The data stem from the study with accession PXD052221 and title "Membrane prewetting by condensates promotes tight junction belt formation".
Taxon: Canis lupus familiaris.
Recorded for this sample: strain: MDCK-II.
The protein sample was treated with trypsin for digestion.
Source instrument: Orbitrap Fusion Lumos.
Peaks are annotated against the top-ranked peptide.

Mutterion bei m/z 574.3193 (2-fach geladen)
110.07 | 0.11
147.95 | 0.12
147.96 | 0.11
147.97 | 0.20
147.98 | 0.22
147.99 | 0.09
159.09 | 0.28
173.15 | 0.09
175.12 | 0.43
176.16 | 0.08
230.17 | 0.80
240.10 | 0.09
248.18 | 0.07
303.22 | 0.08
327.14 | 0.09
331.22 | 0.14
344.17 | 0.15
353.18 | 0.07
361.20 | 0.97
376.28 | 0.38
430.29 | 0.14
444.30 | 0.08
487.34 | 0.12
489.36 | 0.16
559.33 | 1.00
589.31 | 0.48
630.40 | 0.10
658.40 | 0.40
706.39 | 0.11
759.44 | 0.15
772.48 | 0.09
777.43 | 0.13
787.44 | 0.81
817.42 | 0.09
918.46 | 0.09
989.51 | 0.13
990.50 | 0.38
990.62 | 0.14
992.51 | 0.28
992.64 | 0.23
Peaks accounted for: y1+ +R = 175.12, y2+ +W = 361.20, y4+ +VE = 589.31, y6+ +LD = 817.42, b1+ +[TMT6plex]-T = 331.22, b2+ +L = 444.30, b3+ +D = 559.33, b4+ +V = 658.40, b5+ +E = 787.44, y2-NH3+ = 344.17, a1+ = 303.22, a4+ = 630.40, a5+ = 759.44, immonium W = 159.09, intact tag = 230.17
ID: [TMT6plex]-TLDVEWR - 99%
PTMs: a TMT 6/10/11-plex tag on the N-terminus
Monoisotopic mass: 1146.6236 Da
Mass error: +0.4 ppm
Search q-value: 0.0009
From protein: Plexin-B1 (PLXNB1, A0A8I3NEG0)
Location: 1804-1810
Organism: Canis lupus
Order not fixed by the main ion series: none